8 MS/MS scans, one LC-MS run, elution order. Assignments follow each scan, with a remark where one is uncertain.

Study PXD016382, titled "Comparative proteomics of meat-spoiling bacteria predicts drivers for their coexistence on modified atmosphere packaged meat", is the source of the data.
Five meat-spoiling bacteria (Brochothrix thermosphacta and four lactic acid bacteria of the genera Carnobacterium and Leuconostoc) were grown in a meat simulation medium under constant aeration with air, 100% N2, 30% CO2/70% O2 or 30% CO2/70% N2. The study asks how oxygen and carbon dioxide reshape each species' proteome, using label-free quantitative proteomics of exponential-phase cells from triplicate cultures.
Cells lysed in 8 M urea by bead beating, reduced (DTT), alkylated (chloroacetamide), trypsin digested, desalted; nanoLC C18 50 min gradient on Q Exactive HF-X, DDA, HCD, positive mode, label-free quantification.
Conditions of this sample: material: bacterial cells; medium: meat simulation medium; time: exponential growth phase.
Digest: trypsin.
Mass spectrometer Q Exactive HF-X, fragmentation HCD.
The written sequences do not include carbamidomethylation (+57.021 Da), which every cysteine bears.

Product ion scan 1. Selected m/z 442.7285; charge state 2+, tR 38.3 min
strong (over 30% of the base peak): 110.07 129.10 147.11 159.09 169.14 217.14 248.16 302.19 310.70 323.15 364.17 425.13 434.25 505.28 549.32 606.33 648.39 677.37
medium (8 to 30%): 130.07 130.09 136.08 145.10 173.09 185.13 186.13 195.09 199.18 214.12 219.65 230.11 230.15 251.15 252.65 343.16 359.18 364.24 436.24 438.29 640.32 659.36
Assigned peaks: 147.11 y1 +K, 364.17 y3 +CG, 640.32 y5 +YI, 130.09 y1-NH3, 217.14 a2, 136.08 immonium Y
Call: IMYICGK
P(correct): 90%
Calculated monoisotopic mass: 883.4296 Da; Observed mass: 883.442 Da

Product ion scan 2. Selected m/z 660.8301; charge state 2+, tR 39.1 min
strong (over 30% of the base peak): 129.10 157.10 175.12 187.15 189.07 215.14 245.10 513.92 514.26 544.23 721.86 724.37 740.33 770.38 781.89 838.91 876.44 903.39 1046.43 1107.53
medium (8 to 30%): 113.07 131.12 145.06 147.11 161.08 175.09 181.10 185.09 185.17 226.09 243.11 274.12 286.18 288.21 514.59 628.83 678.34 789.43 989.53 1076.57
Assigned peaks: 147.11 y1 +K, 876.44 y8, 989.53 y9 +I, 1076.57 y10 +S, 245.10 b2 +M(+15.99)P, 129.10 y1-H2O, 181.10 b2-CH4SO, 628.83 precursor-CH4SO^2
Call: M(+15.99)PSIGTAEELEK
P(correct): 90%
Calculated monoisotopic mass: 1319.6279 Da; Protein match: Pitrilysin family protein (RAK27_06505, A0AAW9K1V1); Observed mass: 1319.646 Da

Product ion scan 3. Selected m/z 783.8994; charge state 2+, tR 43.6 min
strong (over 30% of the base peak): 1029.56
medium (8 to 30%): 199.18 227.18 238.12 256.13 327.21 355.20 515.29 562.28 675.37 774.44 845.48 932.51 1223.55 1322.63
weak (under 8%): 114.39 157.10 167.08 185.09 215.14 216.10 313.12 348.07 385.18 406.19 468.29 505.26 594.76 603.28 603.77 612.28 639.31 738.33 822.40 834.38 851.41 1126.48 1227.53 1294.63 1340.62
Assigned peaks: 1126.48 y10, 1227.53 y11 +T, 1340.62 y12 +I, 227.18 b2 +IL, 199.18 a2
Call: ILITSEDNFGNESK
P(correct): 60%
Alternatives: another sequence or form, probability 40%
Observed mass: 1565.784 Da

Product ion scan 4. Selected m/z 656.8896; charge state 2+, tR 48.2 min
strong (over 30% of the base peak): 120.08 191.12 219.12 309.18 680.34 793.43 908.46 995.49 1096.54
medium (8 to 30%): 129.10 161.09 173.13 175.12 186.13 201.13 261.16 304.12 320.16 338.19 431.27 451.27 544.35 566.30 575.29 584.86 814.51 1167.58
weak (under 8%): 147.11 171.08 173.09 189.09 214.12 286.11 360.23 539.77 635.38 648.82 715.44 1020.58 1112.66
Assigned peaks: 147.11 y1 +K, 261.16 y2 +N, 360.23 y3 +V, 431.27 y4 +A, 544.35 y5 +L, 1112.66 y10, 201.13 b2 +SL, 129.10 y1-H2O, 173.13 a2
Call: SLNNNIILAVNK
P(correct): 90%
Calculated monoisotopic mass: 1311.7510 Da; Protein match: PRD domain-containing protein (RAK27_00305, A0AAW9JWL8); Observed mass: 1311.765 Da
Likely also present: FATSDLNDLYR, charge 2, m/z 657.83; its peaks: 175.12 y1, 219.12 b2, 320.16 b3, 338.19 y2, 451.27 y3, 566.30 y4, 680.34 y5, 793.43 y6, 908.46 y7, 995.49 y8, 1096.54 y9, 1167.58 y10

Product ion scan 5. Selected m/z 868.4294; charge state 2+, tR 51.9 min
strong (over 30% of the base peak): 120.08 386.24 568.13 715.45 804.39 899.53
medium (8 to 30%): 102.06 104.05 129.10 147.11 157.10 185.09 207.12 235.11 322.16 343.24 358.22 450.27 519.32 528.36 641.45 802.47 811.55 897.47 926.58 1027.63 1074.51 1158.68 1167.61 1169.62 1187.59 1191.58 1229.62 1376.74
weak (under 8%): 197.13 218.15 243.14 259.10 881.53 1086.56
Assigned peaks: 147.11 y1 +K, 218.15 y2 +A, 386.24 y4 +PA, 1191.58 y11, 129.10 y1-H2O, 102.06 immonium E, 104.05 immonium M
Call: AGLGM(+15.99)VDGM(+15.99)LEMIPAAK
P(correct): 50%
Alternatives: AGLGM(+15.99)VDGMLEM(+15.99)IPAAK, probability 35%; another sequence or form, probability 15%
Protein match: Uracil phosphoribosyltransferase (upp, A0AAW9K1K4); Observed mass: 1734.844 Da
Likely also present: FSGSGCTISTASASMMTDAVIGKPVK, charge 3, m/z 868.43; its peaks: 235.11 b2, 343.24 y3, 528.36 y5, 641.45 y6, 811.55 y8, 926.58 y9, 1027.63 y10, 1376.74 y13

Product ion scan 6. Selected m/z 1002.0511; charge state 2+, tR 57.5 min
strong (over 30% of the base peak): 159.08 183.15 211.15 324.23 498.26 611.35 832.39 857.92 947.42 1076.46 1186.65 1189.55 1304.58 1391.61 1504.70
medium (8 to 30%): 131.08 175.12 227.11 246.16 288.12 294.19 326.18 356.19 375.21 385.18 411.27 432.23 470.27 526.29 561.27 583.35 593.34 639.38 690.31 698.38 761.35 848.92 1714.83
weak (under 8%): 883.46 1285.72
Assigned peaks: 1186.65 y11, 1285.72 y12 +V, 326.18 b3-H2O
Call: ELTVQFVPTIEANTIEAK
P(correct): 60%
Alternatives: SPLIDESQKELIRGFNR picked at isotope +1, probability 10%; another sequence or form, probability 30%
Observed mass: 2002.088 Da

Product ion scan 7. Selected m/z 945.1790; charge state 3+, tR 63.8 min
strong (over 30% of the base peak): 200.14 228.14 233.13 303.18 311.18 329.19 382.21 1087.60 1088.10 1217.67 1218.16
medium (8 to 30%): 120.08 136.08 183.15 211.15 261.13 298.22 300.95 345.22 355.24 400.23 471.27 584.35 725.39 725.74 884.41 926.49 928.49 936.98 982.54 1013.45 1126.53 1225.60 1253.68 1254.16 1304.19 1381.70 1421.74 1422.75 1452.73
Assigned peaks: 303.18 y2 +QR, 884.41 y7, 1013.45 y8 +E, 1126.53 y9 +I, 1225.60 y10 +V, 1381.70 y12 +GV, 1452.73 y13 +A, 982.54 y18^2, 1087.60 y20^2 +PI, 1217.67 y22^2 +PY, 228.14 b2 +NL, 329.19 b3 +T, 400.23 b4 +A, 311.18 b3-H2O, 382.21 b4-H2O, 200.14 a2, 183.15 internal PI-CO, 211.15 internal PI, 233.13 internal PY-CO, 261.13 internal PY, 471.27 internal PYPI, 584.35 internal PYPIL, 136.08 immonium Y, 1088.10 y20^2 13C
Call: NLTAPYPILGVEIAGVVIENHSQDQR
P(correct): 90%
Calculated monoisotopic mass: 2832.4770 Da; Protein match: NAD(P)H-quinone oxidoreductase (RAK27_10865, A0AAW9K3Q0); Observed mass: 2832.515 Da

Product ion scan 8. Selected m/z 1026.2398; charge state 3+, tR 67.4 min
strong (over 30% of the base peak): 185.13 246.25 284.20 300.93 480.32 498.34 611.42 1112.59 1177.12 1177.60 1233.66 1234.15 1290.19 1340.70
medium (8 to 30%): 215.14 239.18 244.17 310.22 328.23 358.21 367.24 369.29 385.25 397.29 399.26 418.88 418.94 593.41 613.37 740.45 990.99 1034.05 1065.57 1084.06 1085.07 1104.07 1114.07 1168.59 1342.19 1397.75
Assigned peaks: 244.17 y2 +PK, 358.21 y3 +N, 613.37 y6 +AAI, 1084.06 y20^2, 1112.59 y21^2 +G, 1177.12 y22^2 +E, 1233.66 y23^2 +I, 1290.19 y24^2 +L, 1340.70 y25^2 +T, 185.13 b2 +IA, 284.20 b3 +V, 397.29 b4 +L, 498.34 b5 +T, 611.42 b6 +L, 1104.07 y21-NH3^2, 1168.59 y22-NH3^2, 480.32 b5-H2O, 593.41 b6-H2O, 369.29 a4, 215.14 internal LT, 310.22 internal LTL-H2O, 328.23 internal LTL, 385.25 internal AVLT
Call: IAVLTLIEGTTDEEIAKDVAMHIAAINPK
P(correct): 90%
Calculated monoisotopic mass: 3075.6526 Da; Protein match: Elongation factor Ts (tsf, A0AAW9JZS4); Observed mass: 3075.698 Da